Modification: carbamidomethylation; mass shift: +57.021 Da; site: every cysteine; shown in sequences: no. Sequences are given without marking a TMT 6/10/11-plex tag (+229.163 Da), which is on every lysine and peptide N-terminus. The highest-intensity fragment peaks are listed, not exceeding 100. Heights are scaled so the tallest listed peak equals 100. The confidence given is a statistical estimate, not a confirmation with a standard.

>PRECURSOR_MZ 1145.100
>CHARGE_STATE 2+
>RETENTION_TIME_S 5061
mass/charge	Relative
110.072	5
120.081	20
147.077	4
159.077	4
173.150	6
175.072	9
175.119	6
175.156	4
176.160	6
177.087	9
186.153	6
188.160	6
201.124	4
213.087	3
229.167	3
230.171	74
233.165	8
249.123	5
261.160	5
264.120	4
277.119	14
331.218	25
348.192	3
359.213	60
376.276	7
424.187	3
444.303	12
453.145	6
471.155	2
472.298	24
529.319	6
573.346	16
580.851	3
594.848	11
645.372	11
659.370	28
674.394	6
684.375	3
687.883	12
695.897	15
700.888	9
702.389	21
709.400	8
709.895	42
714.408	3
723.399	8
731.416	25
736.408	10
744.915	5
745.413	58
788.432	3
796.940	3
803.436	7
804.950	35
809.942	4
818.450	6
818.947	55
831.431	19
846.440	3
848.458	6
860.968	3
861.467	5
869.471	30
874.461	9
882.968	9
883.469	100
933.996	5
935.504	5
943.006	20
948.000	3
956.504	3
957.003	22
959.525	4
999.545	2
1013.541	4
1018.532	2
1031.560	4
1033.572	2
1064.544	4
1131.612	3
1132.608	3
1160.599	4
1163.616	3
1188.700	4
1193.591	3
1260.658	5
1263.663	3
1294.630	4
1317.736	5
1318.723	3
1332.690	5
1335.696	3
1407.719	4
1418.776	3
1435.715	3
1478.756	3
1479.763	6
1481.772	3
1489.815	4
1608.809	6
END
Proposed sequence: ELTEEKETAFEFLSSA 0.99
PTMs: only the fixed ones
Molecular formula: C97[13C]8H163N19[15N]2O35
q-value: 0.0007
Protein match: Malate dehydrogenase, cytoplasmic (Mdh1, P14152)
Residues: 319-334
Taxon: Mus musculus
Neutral mass: 2288.185 Da
Order not fixed by the main ion series: S15-A16
Fragment matches:
y(2)	177.087
y(3)	264.120
b(1)	359.213
b(2)	472.298
b(3)	573.346
b(4)	702.389
b(5)	831.431
b(6)	1188.700
b(7)	1317.736
b(8)	1418.776
b(8)^2	709.895
b(9)	1489.815
b(9)^2	745.413
b(10)^2	818.947
b(11)^2	883.469
b(12)^2	957.003
b(13)^2	1013.541
y(2)-18	159.077
b(4)-18	684.375
b(8)-18^2	700.888
b(9)-18^2	736.408
b(10)-18^2	809.942
b(11)-18^2	874.461
b(12)-18^2	948.000
a(1)	331.218
a(2)	444.303
a(4)	674.394
a(5)	803.436
int(SS-28)	147.077
int(SS)	175.072
int(LS)	201.124
int(FL-28)	233.165
int(FE-28)	249.123
int(FL)	261.160
int(FE)	277.119
int(FLS)	348.192
int(FEF)	424.187
immonium F	120.081
tag ion	230.171

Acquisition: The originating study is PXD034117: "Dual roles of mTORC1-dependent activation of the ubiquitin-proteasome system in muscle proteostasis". The biological source of the sample is Mus musculus. Digestion enzyme: trypsin. Acquisition was done on Q Exactive HF.